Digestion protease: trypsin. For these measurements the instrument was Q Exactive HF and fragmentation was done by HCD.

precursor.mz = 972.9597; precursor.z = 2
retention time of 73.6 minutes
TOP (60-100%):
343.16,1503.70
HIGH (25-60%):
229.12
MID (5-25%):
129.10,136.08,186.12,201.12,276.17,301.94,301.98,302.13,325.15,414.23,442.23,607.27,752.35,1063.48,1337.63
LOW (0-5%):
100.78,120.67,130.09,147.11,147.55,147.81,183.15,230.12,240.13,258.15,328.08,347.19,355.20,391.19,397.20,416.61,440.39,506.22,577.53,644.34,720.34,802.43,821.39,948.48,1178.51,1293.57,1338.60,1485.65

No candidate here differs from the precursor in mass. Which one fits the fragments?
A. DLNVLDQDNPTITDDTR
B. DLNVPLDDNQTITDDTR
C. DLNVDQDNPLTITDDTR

Choice B, DLNVPLDDNQTITDDTR. The counts of b and y ions that match are 11 for A, 14 for B and 11 for C.

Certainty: 99%
Marked peaks:
276.17 y2
391.19 y3
506.22 y4
607.27 y5
720.34 y6
821.39 y7
1063.48 y9
1178.51 y10
1293.57 y11
1503.70 y13
752.35 y13^2+
229.12 b2
343.16 b3
442.23 b4
325.15 b3-H2O
201.12 a2
414.23 a4